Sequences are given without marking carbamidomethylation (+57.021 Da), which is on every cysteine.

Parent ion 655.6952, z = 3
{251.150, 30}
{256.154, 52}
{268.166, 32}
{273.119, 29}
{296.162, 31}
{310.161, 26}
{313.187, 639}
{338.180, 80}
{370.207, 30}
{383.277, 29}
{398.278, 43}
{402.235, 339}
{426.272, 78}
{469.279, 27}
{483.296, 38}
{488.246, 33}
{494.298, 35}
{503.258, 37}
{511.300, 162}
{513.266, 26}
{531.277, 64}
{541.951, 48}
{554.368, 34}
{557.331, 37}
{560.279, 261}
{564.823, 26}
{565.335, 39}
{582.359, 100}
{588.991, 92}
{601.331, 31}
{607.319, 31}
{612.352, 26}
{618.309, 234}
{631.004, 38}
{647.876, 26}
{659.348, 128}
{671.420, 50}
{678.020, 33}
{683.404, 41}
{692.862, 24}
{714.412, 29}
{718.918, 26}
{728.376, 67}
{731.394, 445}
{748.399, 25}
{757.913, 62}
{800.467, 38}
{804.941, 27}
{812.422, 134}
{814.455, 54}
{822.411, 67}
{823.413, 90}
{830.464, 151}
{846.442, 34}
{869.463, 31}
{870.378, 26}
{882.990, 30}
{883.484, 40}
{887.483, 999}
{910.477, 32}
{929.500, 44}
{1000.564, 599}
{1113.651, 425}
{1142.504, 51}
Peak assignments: 671.420 = y7, 800.467 = y8, 929.500 = y9, 564.823 = y11²⁺, 757.913 = y15²⁺, 814.455 = y16²⁺, 882.990 = y17²⁺, 588.991 = y17³⁺, 338.180 = b3, 846.442 = b17²⁺, 296.162 = b6-H2O²⁺, 887.483 = b18-NH3²⁺, 883.484 = y17²⁺ iso1
Sequence: TVHLASEVKAEEGAVVAVR (0.90)
Molecular formula: C85H145N25O28 | Observed mass: 1964.064 Da
Probably co-isolated: NAHSATTWSGQYVGGAEAR/3 at m/z 654.97, with 503.258 = y5, 560.279 = y6, 659.348 = y7, 822.411 = y8

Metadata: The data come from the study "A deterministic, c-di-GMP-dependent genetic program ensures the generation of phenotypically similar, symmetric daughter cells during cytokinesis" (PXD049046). This sample is of Myxococcus xanthus origin. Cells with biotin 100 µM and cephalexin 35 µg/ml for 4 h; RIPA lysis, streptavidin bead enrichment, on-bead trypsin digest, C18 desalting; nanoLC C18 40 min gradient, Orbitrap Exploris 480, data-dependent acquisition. Conditions of this sample: material: cells; treatment: biotin 100 µM and cephalexin 35 µg/ml; time: 4 h; medium: 1% CTT liquid medium; extract: streptavidin enrichment of biotinylated proteins, on-bead tryptic digest. The proteins were cleaved with trypsin. Spectra from Orbitrap Exploris 480, fragmentation method HCD.